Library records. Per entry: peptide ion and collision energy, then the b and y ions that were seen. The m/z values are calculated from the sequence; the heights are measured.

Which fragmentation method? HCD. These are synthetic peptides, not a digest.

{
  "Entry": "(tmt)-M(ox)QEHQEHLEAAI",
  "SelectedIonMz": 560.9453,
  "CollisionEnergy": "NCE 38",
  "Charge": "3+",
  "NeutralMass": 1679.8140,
  "x": [132.10,203.14,377.21,386.19,450.22,505.26,514.74,583.27,634.31,639.81,704.33,739.85,771.37,775.37,899.42,1028.47],
  "abundance": [36,20,3,6,17,4,43,100,7,12,21,6,7,1,5,10],
  "ion": ["y1","y2","b1","b4²⁺","b5²⁺","b2","b6²⁺","b7²⁺","b3","b8²⁺","b9²⁺","b10²⁺","b4","b11²⁺","b5","b6"]
}

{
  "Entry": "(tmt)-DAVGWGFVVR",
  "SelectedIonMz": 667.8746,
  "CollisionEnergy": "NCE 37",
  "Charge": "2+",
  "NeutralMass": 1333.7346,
  "x": [175.12,274.19,345.20,373.26,416.23,515.30,572.32,577.35,758.40,763.42,815.42,820.45,919.51,962.49,990.55,1061.56,1160.63],
  "abundance": [81,8,45,4,31,37,29,11,18,9,99,49,27,84,100,41,24],
  "ion": ["y1","y2","b1","y3","b2","b3","b4","y5","b5","y6","b6","y7","y8","b7","y9","b8","b9"]
}

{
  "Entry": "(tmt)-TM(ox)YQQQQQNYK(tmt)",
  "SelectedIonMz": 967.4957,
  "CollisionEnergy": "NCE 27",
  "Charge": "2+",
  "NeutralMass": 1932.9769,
  "x": [376.28,539.34,653.38,781.44,909.50,1165.62],
  "abundance": [100,33,67,33,33,33],
  "ion": ["y1","y2","y3","y4","y5","y7"]
}

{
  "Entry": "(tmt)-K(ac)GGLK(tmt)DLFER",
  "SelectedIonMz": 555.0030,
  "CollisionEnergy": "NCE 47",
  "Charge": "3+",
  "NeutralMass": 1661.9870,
  "x": [175.12,200.64,226.12,304.16,400.28,451.23,457.30,492.83,514.32,518.80,550.35,564.31,603.86,606.89,627.40,632.37,679.34,744.94,1263.73],
  "abundance": [89,2,4,6,24,8,9,11,24,1,100,75,1,7,12,7,9,4,3],
  "ion": ["y1","b1²⁺","y3²⁺","y2","b1","y3","b2","b5²⁺","b3","y6²⁺","b6²⁺","y4","y8²⁺","b7²⁺","b4","y9²⁺","y5","b9²⁺","y9"]
}

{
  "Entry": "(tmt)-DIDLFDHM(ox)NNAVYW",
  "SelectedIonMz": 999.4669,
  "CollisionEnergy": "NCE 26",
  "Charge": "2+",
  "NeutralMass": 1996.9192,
  "x": [205.10,345.20,368.16,543.28,573.31,616.79,673.82,686.39,730.84,766.35,815.89,833.46,897.42,948.49,1050.45,1085.55,1232.58],
  "abundance": [1,2,5,1,8,4,4,3,19,66,100,3,40,7,2,4,1],
  "ion": ["y1","b1","y2","b7²⁺","b3","b8²⁺","b9²⁺","b4","b10²⁺","y6","b12²⁺","b5","b13²⁺","b6","y8","b7","b8"]
}